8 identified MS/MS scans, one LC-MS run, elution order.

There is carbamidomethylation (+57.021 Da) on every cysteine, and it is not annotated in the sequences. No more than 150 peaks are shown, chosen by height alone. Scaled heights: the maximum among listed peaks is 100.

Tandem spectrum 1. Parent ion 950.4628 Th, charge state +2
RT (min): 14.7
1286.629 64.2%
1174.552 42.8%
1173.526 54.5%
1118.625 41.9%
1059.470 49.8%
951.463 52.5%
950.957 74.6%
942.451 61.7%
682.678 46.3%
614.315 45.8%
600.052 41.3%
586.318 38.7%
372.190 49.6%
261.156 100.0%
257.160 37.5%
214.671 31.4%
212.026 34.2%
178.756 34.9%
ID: KQEEVINNNNNNVENK [0.90]
Ion assignments: y2 (261.16), y10 (1173.53), b2 (257.16), b5 (614.32), y3-H2O (372.19), a5 (586.32)

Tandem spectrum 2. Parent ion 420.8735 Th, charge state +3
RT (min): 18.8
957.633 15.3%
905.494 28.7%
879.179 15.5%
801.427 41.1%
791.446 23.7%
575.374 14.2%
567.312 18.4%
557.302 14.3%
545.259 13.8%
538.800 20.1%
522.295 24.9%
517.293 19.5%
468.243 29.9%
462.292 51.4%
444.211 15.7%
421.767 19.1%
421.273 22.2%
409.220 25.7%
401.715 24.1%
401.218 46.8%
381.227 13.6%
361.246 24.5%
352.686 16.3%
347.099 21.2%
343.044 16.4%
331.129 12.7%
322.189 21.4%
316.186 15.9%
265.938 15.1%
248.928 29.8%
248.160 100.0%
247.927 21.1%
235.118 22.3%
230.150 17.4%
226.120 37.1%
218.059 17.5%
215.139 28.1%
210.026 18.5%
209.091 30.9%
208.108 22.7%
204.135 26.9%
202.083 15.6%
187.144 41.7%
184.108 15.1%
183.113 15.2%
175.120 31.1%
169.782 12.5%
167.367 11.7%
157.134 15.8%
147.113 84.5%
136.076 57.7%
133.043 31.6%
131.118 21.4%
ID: ICGEPHVTYGK [0.99]
Ion assignments: y1 (147.11), y2 (204.14), y4 (468.24), y5 (567.31), y6²⁺ (352.69), y7 (801.43), y7²⁺ (401.22), internal-CGE (347.10), imm C(cam) (133.04), imm Y (136.08)

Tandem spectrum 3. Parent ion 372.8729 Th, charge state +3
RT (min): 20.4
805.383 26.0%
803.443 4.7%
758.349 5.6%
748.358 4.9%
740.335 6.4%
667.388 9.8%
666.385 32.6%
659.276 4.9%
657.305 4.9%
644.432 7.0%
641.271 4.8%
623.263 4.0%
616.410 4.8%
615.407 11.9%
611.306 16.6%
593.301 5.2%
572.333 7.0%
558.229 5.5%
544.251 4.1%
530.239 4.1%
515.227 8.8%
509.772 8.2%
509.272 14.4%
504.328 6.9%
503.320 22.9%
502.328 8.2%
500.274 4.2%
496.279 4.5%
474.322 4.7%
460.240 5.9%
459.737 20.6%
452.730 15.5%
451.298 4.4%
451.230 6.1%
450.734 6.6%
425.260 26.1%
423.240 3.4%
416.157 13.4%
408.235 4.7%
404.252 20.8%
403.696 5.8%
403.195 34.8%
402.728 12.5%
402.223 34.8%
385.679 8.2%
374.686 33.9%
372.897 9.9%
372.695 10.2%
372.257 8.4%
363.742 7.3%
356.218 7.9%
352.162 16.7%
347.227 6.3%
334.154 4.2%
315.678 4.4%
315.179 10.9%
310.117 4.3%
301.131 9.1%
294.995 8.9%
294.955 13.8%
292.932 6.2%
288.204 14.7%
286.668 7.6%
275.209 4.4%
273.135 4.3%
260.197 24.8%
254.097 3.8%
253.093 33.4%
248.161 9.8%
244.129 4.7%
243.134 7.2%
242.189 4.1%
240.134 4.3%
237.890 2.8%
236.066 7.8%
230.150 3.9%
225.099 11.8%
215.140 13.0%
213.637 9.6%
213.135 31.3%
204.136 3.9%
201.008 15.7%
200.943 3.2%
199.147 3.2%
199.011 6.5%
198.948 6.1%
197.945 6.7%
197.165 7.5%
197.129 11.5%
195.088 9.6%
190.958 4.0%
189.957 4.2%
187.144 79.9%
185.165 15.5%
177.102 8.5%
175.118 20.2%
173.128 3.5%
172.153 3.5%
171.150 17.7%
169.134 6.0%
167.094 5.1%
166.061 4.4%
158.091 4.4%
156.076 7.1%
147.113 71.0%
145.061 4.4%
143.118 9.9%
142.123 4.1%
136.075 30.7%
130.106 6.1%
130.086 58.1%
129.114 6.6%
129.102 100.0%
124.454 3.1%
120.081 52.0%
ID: VVDHYVGSLK [0.99]
Ion assignments: y1 (147.11), y2 (260.20), y3 (347.23), y4 (404.25), y5 (503.32), y6 (666.39), y7 (803.44), y7²⁺ (402.22), y8²⁺ (459.74), y9²⁺ (509.27), b2 (199.15), y1-H2O (129.10), y1-NH3 (130.09), y2-H2O (242.19), y8-H2O²⁺ (450.73), y9-H2O²⁺ (500.27), a2 (171.15), internal-VGS (244.13), internal-VDH (352.16), internal-DHY (416.16), internal-VDHY (515.23), imm Y (136.08), y1-H2O iso1 (130.11), a2 iso1 (172.15), y7²⁺ iso1 (402.73), y8²⁺ iso1 (460.24), y5 iso1 (504.33), y9²⁺ iso1 (509.77), y6 iso1 (667.39)

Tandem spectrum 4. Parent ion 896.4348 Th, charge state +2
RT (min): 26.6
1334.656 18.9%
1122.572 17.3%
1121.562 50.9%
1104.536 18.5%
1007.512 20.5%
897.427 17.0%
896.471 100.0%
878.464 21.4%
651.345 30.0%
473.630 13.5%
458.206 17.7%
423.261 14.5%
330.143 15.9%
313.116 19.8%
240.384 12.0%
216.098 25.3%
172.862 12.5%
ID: TNNQNVNENINNYIK [0.99]
Ion assignments: y3 (423.26), y5 (651.35), y7 (878.46), y8 (1007.51), y9 (1121.56), y11 (1334.66), b2 (216.10), b3 (330.14), b4 (458.21), y9-NH3 (1104.54), b3-NH3 (313.12), y9 iso1 (1122.57)

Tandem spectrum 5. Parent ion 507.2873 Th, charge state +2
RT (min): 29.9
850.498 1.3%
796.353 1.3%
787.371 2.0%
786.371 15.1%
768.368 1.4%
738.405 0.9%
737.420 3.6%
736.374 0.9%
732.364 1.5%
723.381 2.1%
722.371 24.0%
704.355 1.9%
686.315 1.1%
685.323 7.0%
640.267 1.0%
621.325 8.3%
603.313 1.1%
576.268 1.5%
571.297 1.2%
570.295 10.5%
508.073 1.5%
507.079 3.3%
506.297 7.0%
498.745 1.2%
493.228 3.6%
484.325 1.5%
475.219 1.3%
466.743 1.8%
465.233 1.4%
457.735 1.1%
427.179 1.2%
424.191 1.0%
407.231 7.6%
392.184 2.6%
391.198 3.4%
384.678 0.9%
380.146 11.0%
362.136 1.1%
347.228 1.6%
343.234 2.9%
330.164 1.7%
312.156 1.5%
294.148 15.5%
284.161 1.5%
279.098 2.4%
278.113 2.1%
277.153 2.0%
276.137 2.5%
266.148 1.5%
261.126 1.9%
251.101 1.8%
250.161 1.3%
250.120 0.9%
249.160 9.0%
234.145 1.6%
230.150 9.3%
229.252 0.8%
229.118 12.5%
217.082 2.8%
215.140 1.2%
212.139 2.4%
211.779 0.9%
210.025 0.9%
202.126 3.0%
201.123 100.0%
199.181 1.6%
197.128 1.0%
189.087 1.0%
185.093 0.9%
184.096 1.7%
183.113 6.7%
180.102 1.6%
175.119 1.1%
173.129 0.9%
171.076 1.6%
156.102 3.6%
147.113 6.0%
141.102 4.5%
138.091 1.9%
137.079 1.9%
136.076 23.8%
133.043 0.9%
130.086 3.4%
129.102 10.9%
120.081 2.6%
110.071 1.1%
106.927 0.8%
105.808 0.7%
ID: YINYILSK [0.98]
Ion assignments: y1 (147.11), y2 (234.15), y3 (347.23), y6 (737.42), y7 (850.50), b2 (277.15), b3 (391.20), y1-H2O (129.10), y1-NH3 (130.09), a2 (249.16), imm Y (136.08), imm Y iso1 (137.08), a2 iso1 (250.16)

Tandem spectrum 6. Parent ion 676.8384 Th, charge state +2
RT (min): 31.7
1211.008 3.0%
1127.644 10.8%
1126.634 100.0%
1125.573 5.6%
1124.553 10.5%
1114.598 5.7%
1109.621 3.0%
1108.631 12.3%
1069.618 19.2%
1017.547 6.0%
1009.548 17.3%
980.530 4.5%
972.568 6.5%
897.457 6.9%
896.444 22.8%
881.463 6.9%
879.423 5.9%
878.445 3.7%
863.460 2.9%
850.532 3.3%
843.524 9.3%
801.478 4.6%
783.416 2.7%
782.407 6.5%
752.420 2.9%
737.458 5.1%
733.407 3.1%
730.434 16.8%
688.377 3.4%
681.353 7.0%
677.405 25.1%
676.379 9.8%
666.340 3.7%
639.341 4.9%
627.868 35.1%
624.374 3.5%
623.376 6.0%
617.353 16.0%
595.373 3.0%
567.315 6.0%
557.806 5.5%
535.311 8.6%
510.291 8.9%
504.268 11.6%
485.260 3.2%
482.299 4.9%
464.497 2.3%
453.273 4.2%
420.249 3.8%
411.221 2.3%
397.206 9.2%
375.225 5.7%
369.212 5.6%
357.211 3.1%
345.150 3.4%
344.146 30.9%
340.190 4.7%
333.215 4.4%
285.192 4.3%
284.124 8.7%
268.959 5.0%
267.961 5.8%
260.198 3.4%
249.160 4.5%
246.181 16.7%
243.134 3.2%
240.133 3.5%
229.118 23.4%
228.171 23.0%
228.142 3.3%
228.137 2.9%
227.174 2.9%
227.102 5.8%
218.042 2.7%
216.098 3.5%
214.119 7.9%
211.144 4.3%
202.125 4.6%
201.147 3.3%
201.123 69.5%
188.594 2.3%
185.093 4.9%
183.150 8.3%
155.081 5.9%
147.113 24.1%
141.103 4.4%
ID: DLDINTNFSSVK [0.99]
Ion assignments: y1 (147.11), y2 (246.18), y3 (333.22), y4 (420.25), y5 (567.32), y6 (681.35), y7 (782.41), y8 (896.44), y9 (1009.55), y10 (1124.55), b2 (229.12), b3 (344.15), y8-H2O (878.45), y8-NH3 (879.42), a2 (201.12), a2 iso1 (202.13), b3 iso1 (345.15), y7 iso1 (783.42)
Another precursor seems to contribute: VKGPEIIIEEVK, charge 2, m/z 677.40; its peaks: b2 (228.17), b3 (285.19), y3 (375.23), y4 (504.27), y5 (617.35), b6 (624.37), y6 (730.43), b7 (737.46), y7 (843.52), y8 (972.57), y9 (1069.62), b10 (1108.63), y10 (1126.63)

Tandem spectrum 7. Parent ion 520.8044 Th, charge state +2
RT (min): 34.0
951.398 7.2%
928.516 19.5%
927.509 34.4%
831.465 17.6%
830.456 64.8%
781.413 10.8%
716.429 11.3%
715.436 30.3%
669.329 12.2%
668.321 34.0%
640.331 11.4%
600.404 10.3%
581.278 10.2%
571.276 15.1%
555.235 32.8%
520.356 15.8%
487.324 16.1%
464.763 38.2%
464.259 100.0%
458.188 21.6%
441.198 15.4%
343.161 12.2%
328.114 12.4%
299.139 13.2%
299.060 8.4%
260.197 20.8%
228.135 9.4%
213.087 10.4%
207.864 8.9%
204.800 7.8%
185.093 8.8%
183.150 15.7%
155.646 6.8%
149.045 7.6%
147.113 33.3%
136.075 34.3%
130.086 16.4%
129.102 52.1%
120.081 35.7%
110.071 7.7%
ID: LPDDINILK [0.99]
Ion assignments: y1 (147.11), y2 (260.20), y4 (487.32), y5 (600.40), y6 (715.44), y7 (830.46), y8 (927.51), y8²⁺ (464.26), b4 (441.20), b6 (668.32), b7 (781.41), y1-H2O (129.10), y1-NH3 (130.09), a2 (183.15), a6 (640.33), internal-PD-CO (185.09), internal-PD (213.09), internal-IN (228.14), internal-PDD (328.11), internal-DIN (343.16), internal-DDIN (458.19), y8²⁺ iso1 (464.76), b6 iso1 (669.33), y7 iso1 (831.47), y8 iso1 (928.52)

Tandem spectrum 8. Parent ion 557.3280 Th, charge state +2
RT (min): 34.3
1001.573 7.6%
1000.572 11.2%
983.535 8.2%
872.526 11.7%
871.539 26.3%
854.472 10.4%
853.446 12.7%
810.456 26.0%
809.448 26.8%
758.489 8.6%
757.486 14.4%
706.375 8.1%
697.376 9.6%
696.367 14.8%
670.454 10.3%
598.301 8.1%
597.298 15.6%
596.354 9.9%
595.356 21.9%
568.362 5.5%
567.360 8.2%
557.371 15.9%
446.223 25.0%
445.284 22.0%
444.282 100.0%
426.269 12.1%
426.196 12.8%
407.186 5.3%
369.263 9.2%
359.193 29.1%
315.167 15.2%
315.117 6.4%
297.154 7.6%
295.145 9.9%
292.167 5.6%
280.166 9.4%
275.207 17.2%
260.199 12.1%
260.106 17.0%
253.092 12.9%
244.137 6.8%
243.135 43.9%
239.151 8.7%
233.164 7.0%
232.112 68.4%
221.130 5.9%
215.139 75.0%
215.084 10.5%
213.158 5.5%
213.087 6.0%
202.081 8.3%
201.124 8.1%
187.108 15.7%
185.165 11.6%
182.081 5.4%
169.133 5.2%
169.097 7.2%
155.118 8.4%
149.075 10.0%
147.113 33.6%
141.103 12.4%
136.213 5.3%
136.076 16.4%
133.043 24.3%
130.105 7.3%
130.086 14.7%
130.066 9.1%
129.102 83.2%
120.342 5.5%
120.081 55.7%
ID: IENSLLPSLK [0.99]
Ion assignments: y1 (147.11), y2 (260.20), y4 (444.28), y6 (670.45), y7 (757.49), y8 (871.54), y9 (1000.57), b2 (243.14), b8 (854.47), y1-H2O (129.10), y1-NH3 (130.09), y4-H2O (426.27), b4-H2O (426.20), a2 (215.14), internal-NSL (315.17), y1-H2O iso1 (130.11), b2 iso1 (244.14), y4 iso1 (445.28), y7 iso1 (758.49), y9 iso1 (1001.57)

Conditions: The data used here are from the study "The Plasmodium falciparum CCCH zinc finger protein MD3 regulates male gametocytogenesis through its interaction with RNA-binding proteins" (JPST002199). BioID proximity labelling in gametocytes, streptavidin enrichment of biotinylated proteins, then LC-MS/MS proteomics. Cleavage enzyme: trypsin. The experiment used HCD for fragmentation.